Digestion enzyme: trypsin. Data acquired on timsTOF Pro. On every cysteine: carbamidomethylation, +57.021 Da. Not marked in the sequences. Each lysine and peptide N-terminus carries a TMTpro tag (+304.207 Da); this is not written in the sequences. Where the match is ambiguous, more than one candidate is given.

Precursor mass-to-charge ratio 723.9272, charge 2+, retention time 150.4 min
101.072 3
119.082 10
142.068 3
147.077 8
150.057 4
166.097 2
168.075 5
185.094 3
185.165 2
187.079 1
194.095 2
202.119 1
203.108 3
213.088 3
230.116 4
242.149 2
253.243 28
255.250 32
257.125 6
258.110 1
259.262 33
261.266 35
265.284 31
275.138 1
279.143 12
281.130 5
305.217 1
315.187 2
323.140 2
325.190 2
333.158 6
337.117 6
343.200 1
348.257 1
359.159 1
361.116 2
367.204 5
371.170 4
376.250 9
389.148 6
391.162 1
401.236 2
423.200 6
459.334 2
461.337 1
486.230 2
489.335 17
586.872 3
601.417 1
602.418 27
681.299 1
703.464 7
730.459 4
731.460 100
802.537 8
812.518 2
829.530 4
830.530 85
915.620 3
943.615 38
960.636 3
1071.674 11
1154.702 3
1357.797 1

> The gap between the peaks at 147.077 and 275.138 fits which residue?
Measured gap 128.061 versus residue mass 128.059: a match to glutamine (Q).

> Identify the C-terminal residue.
The residue is alanine (A).

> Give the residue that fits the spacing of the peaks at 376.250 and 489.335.
The match is leucine or isoleucine (L/I): gap 113.085, residue mass 113.084.

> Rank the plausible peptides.
* AILEVLQTQGA, very high

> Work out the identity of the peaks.
147.077: y2, 275.138: y3, 376.250: b1, 489.335: b2, 602.418: b3, 731.460: b4, 830.530: b5, 943.615: b6, 1071.674: b7, 1357.797: b10, 257.125: y3-H2O, 258.110: y3-NH3, 359.159: y4-NH3, 486.230: y5-H2O, 812.518: b5-H2O, 1154.702: b8-H2O, 348.257: a1, 461.337: a2, 703.464: a4, 802.537: a5, 915.620: a6, 242.149: int(LQ), 343.200: int(LQT), 101.072: imm(Q)

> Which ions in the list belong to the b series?
b1, b2, b3, b4, b5, b6, b7 and b10.

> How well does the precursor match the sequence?
The deviation from the calculated m/z of 723.9280 is -1.1 ppm.